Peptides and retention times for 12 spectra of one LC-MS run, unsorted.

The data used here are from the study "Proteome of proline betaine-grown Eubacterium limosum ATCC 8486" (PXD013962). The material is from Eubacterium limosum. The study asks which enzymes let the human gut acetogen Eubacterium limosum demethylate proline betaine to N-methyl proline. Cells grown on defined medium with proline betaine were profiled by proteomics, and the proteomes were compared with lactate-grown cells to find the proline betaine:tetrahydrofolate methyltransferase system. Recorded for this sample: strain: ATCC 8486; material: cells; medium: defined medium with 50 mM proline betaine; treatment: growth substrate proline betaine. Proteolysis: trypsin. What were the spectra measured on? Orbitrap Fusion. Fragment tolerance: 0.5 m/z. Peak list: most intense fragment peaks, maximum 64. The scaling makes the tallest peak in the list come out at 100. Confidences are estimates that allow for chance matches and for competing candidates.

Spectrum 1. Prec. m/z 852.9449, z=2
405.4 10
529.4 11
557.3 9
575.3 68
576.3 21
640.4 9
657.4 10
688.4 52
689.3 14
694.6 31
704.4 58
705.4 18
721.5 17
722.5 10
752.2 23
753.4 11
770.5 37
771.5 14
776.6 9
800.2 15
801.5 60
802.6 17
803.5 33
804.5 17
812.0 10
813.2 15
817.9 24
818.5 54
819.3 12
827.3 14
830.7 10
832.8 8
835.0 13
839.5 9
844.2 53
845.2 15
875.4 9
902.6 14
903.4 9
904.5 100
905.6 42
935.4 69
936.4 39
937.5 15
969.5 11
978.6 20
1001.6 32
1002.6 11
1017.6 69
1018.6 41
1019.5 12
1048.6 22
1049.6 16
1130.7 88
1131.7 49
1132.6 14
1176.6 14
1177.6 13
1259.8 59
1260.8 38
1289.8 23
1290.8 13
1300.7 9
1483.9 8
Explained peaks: 405.4: y3 +TER | 704.4: y6 +EGL | 803.5: y7 +V | 904.5: y8 +T | 1017.6: y9 +I | 1130.7: y10 +I | 1259.8: y11 +E | 694.6: y12 2+ +K | 752.2: y13 2+ +D | 688.4: b6 | 801.5: b7 +I | 902.6: b8 +T | 1001.6: b9 +V | 1300.7: b12 +EGL | 557.3: b5-H2O | 575.3: b5 or y5 | 844.2: parent-H2O 2+ | 689.3: b6 isotope | 705.4: y6 isotope | 802.6: b7 isotope | 804.5: y7 isotope | 903.4: b8 isotope | 905.6: y8 isotope | 1002.6: b9 isotope | 1018.6: y9 isotope | 1131.7: y10 isotope | 1260.8: y11 isotope
Best match: MADKEIITVEGLTER
Conf.: secure, 99%
RT: 27.8 min

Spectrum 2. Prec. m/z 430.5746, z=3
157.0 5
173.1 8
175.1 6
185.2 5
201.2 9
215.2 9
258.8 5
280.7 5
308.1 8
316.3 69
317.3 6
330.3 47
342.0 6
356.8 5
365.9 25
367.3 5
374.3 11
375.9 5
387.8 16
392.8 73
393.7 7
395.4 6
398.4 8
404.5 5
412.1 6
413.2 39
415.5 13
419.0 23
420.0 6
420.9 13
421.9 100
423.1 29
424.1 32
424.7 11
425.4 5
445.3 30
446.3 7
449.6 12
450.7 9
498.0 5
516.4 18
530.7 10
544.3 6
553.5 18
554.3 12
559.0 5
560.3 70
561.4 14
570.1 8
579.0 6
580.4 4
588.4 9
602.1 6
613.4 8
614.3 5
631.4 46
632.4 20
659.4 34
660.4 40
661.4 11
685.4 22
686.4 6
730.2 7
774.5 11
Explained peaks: 374.3: y3 +QVK | 445.3: y4 +A | 516.4: y5 +A | 631.4: y6 +D | 316.3: y6 2+ | 365.9: y7 2+ +V | 553.5: y10 2+ +DFL | 185.2: b2 +AI | 560.3: b5 +DFL | 659.4: b6 +V | 330.3: b6 2+ | 774.5: b7 +D | 387.8: b7 2+ | 424.7: parent-H2O 3+ | 446.3: y4 isotope | 561.4: b5 isotope | 632.4: y6 isotope
Best match: AIDFLVDAAQVK
Conf.: secure, 99%
RT: 32.2 min

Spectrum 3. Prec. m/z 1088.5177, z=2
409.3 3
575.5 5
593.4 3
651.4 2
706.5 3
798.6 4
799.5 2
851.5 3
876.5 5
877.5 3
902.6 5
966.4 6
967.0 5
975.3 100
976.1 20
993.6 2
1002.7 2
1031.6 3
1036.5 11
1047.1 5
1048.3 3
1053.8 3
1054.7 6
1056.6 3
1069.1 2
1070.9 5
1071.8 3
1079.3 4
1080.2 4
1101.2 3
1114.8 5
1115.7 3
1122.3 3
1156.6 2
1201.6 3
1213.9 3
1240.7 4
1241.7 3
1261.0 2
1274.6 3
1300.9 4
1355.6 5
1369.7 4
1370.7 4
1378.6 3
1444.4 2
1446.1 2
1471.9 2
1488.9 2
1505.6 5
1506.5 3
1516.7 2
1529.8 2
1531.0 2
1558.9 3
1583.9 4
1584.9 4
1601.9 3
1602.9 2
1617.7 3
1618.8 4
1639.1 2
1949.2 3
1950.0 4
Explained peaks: 409.3: y3 +FDK | 651.4: y5 +LE | 798.6: y6 +F | 1240.7: y10 | 1369.7: y11 +E | 1516.7: y12 +F | 1617.7: y13 +T | 1949.2: y16 +PSF | 975.3: y16 2+ | 1378.6: b12 | 799.5: y6 isotope | 1241.7: y10 isotope | 1370.7: y11 isotope | 1618.8: y13 isotope | 1950.0: y16 isotope
Best match: VQPSFTFENNDVFLEFDK
Conf.: secure, 99%
RT: 37.1 min

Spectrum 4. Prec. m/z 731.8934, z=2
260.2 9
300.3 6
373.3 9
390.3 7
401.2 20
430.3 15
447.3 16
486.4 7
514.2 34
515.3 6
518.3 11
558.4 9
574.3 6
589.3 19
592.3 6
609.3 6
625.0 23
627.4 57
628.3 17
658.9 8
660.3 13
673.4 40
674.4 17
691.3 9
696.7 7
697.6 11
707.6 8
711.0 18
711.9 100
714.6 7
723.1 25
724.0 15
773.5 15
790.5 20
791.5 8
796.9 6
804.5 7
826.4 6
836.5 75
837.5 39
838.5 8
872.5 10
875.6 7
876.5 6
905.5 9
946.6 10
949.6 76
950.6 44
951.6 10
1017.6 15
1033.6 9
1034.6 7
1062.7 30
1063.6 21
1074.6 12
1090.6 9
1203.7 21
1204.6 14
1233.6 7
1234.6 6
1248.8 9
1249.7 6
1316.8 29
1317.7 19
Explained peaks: 260.2: y2 +IK | 430.3: y4 +GL | 558.4: y5 +Q | 673.4: y6 +D | 836.5: y7 +Y | 949.6: y8 +L | 1062.7: y9 +I | 1248.8: y11 +GE | 625.0: y11 2+ | 401.2: b4 | 514.2: b5 +I | 627.4: b6 +L | 790.5: b7 +Y | 905.5: b8 +D | 1033.6: b9 +Q | 1090.6: b10 +G | 1203.7: b11 +L | 1316.8: b12 +I | 609.3: b6-H2O | 486.4: a5 | 373.3: y3 or a4 | 723.1: parent-H2O 2+ | 515.3: b5 isotope | 628.3: b6 isotope | 674.4: y6 isotope | 791.5: b7 isotope | 837.5: y7 isotope | 950.6: y8 isotope | 1034.6: b9 isotope | 1063.6: y9 isotope | 1204.6: b11 isotope | 1249.7: y11 isotope | 1317.7: b12 isotope
Best match: DVGEILYDQGLIK
Conf.: secure, 99%
RT: 33.9 min

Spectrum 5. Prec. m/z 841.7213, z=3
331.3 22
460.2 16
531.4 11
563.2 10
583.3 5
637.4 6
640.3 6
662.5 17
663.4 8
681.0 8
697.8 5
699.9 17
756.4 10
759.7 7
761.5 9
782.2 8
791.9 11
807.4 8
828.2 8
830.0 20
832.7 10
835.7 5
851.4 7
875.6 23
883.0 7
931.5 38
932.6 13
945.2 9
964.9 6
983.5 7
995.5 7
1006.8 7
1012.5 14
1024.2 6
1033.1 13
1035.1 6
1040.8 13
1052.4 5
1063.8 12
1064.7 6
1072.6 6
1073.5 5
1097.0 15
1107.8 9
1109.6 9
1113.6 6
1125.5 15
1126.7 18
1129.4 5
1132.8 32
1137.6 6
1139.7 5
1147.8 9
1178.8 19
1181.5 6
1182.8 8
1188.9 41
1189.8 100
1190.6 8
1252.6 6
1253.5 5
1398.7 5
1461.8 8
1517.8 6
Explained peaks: 331.3: y3 +AIK | 460.2: y4 +E | 531.4: y5 +A | 662.5: y6 +M | 761.5: y7 +V | 875.6: y8 +N | 1178.8: y11 +DGM | 1398.7: y13 +GY | 699.9: y13 2+ | 756.4: y14 2+ +L | 791.9: y15 2+ +A | 1072.6: y21 2+ | 1012.5: b10 | 1125.5: b11 +L | 1182.8: b12 +G | 1517.8: b15 +YDG | 931.5: b18 2+ +MNV | 1097.0: b21 2+ +MAE | 1132.8: b22 2+ +A | 1188.9: b23 2+ +I | 995.5: b10-NH3 | 1063.8: y10 or y21-H2O 2+ | 663.4: y6 isotope
Best match: YSEAANSFAALGYDGMNVMAEAIK
Conf.: secure, 99%
RT: 39.3 min

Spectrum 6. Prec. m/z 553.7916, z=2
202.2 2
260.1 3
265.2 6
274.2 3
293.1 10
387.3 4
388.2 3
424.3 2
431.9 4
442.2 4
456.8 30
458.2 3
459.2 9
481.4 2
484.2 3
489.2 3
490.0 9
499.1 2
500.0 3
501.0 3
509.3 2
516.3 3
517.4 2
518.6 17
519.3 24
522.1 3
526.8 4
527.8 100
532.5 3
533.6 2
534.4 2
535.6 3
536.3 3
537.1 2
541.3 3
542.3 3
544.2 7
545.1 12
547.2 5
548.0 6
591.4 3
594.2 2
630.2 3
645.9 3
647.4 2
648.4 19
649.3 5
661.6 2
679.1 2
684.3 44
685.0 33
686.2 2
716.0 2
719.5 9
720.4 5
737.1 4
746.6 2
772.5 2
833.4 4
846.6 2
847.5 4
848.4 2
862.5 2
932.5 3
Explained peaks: 274.2: y2 +VR | 387.3: y3 +I | 534.4: y4 +F | 591.4: y5 +G | 648.4: y6 +G | 719.5: y7 +A | 847.5: y8 +Q | 490.0: y9 2+ +M | 260.1: b3 +GAM | 459.2: b5 +QA | 516.3: b6 +G | 833.4: b9 +GFI | 932.5: b10 +V | 442.2: b5-NH3 | 499.1: b6-NH3 | 545.1: parent-H2O 2+ | 649.3: y6 isotope | 848.4: y8 isotope
Best match: GAMQAGGFIVR
Conf.: secure, 99%
RT: 25.6 min

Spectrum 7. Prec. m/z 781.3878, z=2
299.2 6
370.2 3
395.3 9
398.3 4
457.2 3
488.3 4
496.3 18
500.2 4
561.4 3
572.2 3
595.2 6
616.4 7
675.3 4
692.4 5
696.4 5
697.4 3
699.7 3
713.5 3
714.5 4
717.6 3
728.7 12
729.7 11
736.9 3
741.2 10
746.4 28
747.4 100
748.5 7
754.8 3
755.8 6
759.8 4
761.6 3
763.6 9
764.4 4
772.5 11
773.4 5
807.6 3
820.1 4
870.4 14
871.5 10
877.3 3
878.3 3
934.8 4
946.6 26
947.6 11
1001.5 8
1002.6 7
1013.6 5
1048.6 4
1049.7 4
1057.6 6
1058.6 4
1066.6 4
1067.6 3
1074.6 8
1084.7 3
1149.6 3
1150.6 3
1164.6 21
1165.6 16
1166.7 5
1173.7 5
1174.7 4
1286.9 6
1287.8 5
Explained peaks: 395.3: y3 +YGR | 496.3: y4 +T | 595.2: y5 +V | 696.4: y6 +T | 870.4: y8 +SS | 1001.5: y9 +M | 1164.6: y10 +Y | 299.2: b3 +LNA | 398.3: b4 +V | 561.4: b5 +Y | 692.4: b6 +M | 1066.6: b10 | 675.3: b6-NH3 | 1048.6: b10-H2O | 1149.6: b11-H2O | 1150.6: b11-NH3 | 772.5: parent-H2O 2+ | 871.5: y8 isotope | 1067.6: b10 isotope | 1165.6: y10 isotope
Best match: LNAVYMSSTVTYGR
Conf.: secure, 99%
RT: 27.2 min

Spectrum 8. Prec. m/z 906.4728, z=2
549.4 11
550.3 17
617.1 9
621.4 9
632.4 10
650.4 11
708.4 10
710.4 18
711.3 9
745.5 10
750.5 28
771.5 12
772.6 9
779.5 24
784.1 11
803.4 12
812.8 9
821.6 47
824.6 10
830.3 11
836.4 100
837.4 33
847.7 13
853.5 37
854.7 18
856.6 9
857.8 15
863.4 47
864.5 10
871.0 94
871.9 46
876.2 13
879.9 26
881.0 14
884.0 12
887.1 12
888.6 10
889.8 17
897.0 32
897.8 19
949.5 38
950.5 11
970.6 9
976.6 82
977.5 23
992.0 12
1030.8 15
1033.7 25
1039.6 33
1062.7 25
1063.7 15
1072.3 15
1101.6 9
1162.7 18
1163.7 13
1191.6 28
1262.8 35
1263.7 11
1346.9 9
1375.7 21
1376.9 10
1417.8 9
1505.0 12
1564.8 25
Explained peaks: 549.4: y5 | 650.4: y6 +T | 779.5: y7 +E | 836.4: y8 +G | 949.5: y9 +L | 1062.7: y10 +L | 1191.6: y11 +E | 1262.8: y12 +A | 1375.7: y13 +I | 1505.0: y14 +E | 821.6: y15 2+ +H | 550.3: b5 | 621.4: b6 +A | 750.5: b7 +E | 863.4: b8 +L | 976.6: b9 +L | 1033.7: b10 +G | 1162.7: b11 +E | 1564.8: b15 | 1346.9: b13-H2O | 1417.8: b14-H2O | 897.0: parent-H2O 2+ | 837.4: y8 isotope | 864.5: b8 isotope | 950.5: y9 isotope | 977.5: b9 isotope | 1063.7: y10 isotope | 1163.7: b11 isotope | 1376.9: y13 isotope
Best match: VAHEIAELLGETTAETK
Conf.: secure, 99%
RT: 29.6 min

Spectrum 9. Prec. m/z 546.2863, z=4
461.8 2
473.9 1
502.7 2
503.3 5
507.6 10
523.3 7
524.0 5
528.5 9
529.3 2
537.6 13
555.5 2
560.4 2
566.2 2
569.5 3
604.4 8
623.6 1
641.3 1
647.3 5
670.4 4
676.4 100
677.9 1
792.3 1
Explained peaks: 523.3: y9 2+ | 676.4: y18 3+ | 569.5: b11 2+ | 528.5: y14 3+ or y4
Best match: GVSENITVHSIVGTFLEHSR
Conf.: secure, 99%
RT: 32.5 min

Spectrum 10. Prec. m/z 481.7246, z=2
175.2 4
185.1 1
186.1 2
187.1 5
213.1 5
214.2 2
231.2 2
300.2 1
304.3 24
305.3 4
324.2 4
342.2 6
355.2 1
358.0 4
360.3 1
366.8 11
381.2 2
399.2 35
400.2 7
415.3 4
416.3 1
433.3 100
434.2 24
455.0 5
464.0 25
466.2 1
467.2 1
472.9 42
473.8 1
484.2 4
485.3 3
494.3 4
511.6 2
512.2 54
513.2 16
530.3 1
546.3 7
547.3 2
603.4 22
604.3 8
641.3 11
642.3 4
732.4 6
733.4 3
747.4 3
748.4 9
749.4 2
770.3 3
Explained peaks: 175.2: y1 +R | 304.3: y2 +E | 433.3: y3 +E | 546.3: y4 +L | 603.4: y5 +G | 732.4: y6 +E | 366.8: y6 2+ | 530.3: b5 | 415.3: y3-H2O | 213.1: b2-H2O | 342.2: b3-H2O | 399.2: b4-H2O | 512.2: b5-H2O | 641.3: b6-H2O | 770.3: b7-H2O | 472.9: parent-H2O 2+ | 434.2: y3 isotope | 513.2: b5-H2O isotope | 547.3: y4 isotope | 604.3: y5 isotope | 642.3: b6-H2O isotope | 733.4: y6 isotope
Best match: ETEGLEER
Conf.: secure, 99%
RT: 17.2 min

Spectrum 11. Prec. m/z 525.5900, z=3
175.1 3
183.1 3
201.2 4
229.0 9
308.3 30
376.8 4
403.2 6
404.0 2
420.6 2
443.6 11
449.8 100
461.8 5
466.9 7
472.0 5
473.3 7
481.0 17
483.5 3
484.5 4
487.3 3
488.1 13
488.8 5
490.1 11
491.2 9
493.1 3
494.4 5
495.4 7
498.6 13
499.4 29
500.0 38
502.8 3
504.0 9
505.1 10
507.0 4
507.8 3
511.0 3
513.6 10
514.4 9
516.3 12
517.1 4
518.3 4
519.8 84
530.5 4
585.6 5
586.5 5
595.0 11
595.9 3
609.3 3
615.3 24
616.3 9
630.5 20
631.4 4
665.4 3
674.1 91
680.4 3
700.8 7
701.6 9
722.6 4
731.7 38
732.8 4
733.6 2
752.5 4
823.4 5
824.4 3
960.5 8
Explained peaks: 175.1: y1 +R | 518.3: y4 +DID | 615.3: y5 +P | 595.0: y10 2+ | 630.5: y11 2+ +A | 674.1: y12 2+ +S | 449.8: y12 3+ | 731.7: y13 2+ +D | 488.1: y13 3+ | 229.0: b2 +LD | 516.3: b5 +SAE | 960.5: b9 | 481.0: b9 2+ | 700.8: b13 2+ | 201.2: a2 | 308.3: y5 2+ or y8 3+ | 519.8: parent-H2O 3+ | 517.1: b5 isotope | 616.3: y5 isotope
Best match: LDSAEHVAHPDIDR
Conf.: secure, 99%
RT: 19.4 min

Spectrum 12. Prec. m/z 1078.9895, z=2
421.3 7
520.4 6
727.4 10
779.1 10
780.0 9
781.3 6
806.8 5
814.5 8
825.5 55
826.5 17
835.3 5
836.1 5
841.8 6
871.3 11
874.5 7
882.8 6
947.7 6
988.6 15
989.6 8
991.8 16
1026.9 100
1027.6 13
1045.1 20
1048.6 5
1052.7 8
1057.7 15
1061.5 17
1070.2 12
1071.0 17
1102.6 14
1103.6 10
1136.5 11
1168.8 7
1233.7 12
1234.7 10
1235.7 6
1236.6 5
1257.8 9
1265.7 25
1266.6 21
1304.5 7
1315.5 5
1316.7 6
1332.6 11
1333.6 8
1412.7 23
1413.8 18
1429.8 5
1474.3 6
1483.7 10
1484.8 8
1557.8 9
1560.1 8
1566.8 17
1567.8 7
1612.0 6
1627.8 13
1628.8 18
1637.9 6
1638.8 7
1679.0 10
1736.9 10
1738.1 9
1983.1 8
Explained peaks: 421.3: y3 +MDR | 520.4: y4 +V | 825.5: y7 +PHA | 988.6: y8 +Y | 1102.6: y9 +N | 1265.7: y10 +Y | 1483.7: y12 +AF | 1627.8: y14 +GS | 814.5: y14 2+ | 871.3: y15 2+ +I | 1332.6: b12 | 1429.8: b13 +P | 1566.8: b14 +H | 1637.9: b15 +A | 1736.9: b16 +V | 1983.1: b18 +MD | 727.4: b8-H2O | 874.5: b9-H2O | 1315.5: b12-NH3 | 1412.7: y11 or b13-NH3 | 1070.2: parent-H2O 2+ | 826.5: y7 isotope | 989.6: y8 isotope | 1103.6: y9 isotope | 1266.6: y10 isotope | 1316.7: b12-NH3 isotope | 1333.6: b12 isotope | 1484.8: y12 isotope | 1567.8: b14 isotope
Best match: TGEEIGSAFYNYPHAVMDR
Conf.: secure, 99%
RT: 29.5 min